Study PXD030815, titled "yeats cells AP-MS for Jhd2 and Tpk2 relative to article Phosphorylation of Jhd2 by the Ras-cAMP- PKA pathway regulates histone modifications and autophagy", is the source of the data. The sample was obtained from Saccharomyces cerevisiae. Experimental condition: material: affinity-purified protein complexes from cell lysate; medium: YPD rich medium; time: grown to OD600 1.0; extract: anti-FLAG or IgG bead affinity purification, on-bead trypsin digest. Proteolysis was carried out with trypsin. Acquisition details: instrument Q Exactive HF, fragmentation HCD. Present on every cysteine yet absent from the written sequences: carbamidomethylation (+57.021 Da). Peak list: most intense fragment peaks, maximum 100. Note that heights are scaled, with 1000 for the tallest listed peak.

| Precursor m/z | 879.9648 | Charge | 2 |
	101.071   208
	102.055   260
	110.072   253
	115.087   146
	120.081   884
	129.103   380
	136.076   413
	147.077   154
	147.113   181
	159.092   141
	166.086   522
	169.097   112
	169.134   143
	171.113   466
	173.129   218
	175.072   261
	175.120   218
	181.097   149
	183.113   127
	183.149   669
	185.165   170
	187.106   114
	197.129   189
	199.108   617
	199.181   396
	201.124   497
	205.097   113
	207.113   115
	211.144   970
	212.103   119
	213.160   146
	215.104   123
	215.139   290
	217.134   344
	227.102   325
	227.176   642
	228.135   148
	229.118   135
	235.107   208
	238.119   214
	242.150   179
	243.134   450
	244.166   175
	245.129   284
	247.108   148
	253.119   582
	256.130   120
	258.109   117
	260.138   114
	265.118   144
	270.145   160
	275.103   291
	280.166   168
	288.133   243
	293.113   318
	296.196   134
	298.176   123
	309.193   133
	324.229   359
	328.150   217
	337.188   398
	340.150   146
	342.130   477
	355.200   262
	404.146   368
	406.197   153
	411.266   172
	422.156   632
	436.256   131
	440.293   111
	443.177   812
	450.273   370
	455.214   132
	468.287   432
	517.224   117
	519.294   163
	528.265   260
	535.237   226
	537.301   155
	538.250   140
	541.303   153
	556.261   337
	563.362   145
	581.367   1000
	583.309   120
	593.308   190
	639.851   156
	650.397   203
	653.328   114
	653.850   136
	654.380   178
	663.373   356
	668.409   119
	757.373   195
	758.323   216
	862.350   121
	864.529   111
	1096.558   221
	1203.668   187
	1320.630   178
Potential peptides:
1. TPEDISDKPLPLLSSF - very high
Modified residues: none | Monoisotopic mass: 1757.9087 Da | Error: +3.6 ppm | Bond coverage: 10 of 15 | Protein match: Glycylpeptide N-tetradecanoyltransferase (NMT1, P14743) | Residues: 64-79 | Protein's organism: Saccharomyces cerevisiae | Order taken from the database: T1-P2, S6-D7, K8-L10, P11-L12
Explained peaks: imm E (102.055), imm F (120.081), y1 (166.086), a2 (171.113), b2-H2O (181.097), b2 (199.108), y2-H2O (235.107), y2 (253.119), int LPL (324.229), b3 (328.150), y3 (340.150), int PED (342.130), b4 (443.177), int PEDI (455.214), a5 (528.265), b5-H2O (538.250), b5 (556.261), b12 2+ (653.850), y6 (663.373), b7 (758.323), b10 (1096.558), y11 (1203.668)